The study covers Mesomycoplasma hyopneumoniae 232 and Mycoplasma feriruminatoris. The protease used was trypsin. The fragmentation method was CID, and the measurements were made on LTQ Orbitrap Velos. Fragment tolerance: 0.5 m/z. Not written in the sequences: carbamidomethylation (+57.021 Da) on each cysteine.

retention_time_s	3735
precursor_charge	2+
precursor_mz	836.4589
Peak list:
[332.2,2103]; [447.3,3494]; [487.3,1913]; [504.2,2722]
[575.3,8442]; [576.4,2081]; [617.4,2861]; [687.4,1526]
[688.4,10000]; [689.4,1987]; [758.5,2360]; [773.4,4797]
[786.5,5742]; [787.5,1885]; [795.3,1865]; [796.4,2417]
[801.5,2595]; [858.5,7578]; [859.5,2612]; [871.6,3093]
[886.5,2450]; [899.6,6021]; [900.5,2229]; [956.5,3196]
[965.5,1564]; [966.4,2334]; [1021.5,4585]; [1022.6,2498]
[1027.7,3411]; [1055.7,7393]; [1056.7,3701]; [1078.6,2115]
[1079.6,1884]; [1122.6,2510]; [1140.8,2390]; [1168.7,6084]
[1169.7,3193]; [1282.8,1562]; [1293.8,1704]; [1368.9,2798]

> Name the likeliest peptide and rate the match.
FRPNTAVIGVINNEK
Estimated confidence: confident
Other contenders: n/a

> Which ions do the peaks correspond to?
487.3 -> a4 or y4-NH3 | 504.2 -> y4 | 617.4 -> y5 | 687.4 -> b6 | 758.5 -> a7 | 773.4 -> y7 | 786.5 -> b7 | 787.5 -> b7 M+1 | 886.5 -> y8 | 899.6 -> b8 | 900.5 -> b8 M+1 | 956.5 -> b9 | 1055.7 -> b10 | 1056.7 -> y10 | 1168.7 -> b11 | 1169.7 -> b11 M+1 | 1282.8 -> b12 | 1368.9 -> y13

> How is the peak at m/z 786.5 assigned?
m/z 786.5 = b7; the first 7 residues (FRPNTAV), charge 1+.

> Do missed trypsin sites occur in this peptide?
No missed sites.

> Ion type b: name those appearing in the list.
b6, b7, b8, b9, b10, b11 and b12.

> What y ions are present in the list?
y4, y5, y7, y8, y10 and y13.